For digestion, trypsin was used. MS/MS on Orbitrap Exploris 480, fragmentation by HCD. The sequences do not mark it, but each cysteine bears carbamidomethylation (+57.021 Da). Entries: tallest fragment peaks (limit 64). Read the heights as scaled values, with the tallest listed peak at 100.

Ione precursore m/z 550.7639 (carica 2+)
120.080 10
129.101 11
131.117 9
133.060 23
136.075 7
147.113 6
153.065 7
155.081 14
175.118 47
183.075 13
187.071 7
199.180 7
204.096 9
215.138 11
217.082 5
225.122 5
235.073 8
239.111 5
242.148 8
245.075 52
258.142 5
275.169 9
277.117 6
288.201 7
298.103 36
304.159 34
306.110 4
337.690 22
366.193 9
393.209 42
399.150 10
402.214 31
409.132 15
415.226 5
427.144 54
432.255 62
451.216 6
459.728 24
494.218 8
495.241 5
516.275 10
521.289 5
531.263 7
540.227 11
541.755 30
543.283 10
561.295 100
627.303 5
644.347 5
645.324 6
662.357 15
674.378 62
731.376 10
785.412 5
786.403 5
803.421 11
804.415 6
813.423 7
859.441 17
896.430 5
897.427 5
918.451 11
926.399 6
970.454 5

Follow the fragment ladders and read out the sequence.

The precursor ion (m/z 550.7639, charge 2+) has a neutral mass of 1099.513 Da.

The y ladder begins at 19.018 (water plus a proton) and is read from the C-terminus:
y1 175.118: +156.100 = R
y2 304.159: +129.041 = E
y3 432.255: +128.096 = K
y4 561.295: +129.040 = E
y5 674.378: +113.083 = L/I
y6 803.421: +129.043 = E
y7 918.451: +115.030 = D
Step from the final y ion to the whole peptide (MH+): 182.07 = an open gap

The b ions, taken from the N-terminus, build up from a proton (1.007):
b? 183.075: +182.068 = an open gap
b? 298.103: +115.028 = D
b? 427.144: +129.041 = E
b? 540.227: +113.083 = L/I
b? 926.399: +386.172 = an open gap
Remainder from the last b ion to MH+ minus water: 156.11 = R

Partial sequence: [gap 182.068]DELEKER. L stands for leucine or isoleucine, which have the same mass.

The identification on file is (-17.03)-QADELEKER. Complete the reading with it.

- (-17.03)-QA: calculated 182.069, observed 182.068
Peptide mass: 1099.515 Da (calculated).

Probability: 99%
Assigned peaks: 175.12: y1; 304.16: y2; 432.26: y3; 561.30: y4; 674.38: y5; 337.69: y5²⁺; 803.42: y6; 402.21: y6²⁺; 918.45: y7; 459.73: y7²⁺; 495.24: y8²⁺; 183.08: b2; 298.10: b3; 427.14: b4; 540.23: b5; 926.40: b8; 415.23: y3-NH3; 543.28: y4-H2O; 785.41: y6-H2O; 393.21: y6-H2O²⁺; 451.22: y7-NH3²⁺; 409.13: b4-H2O; 155.08: a2; 399.15: a4; 541.76: p-H2O²⁺; 187.07: int. AD; 217.08: int. DE-CO; 245.08: int. DE; 258.14: int. EK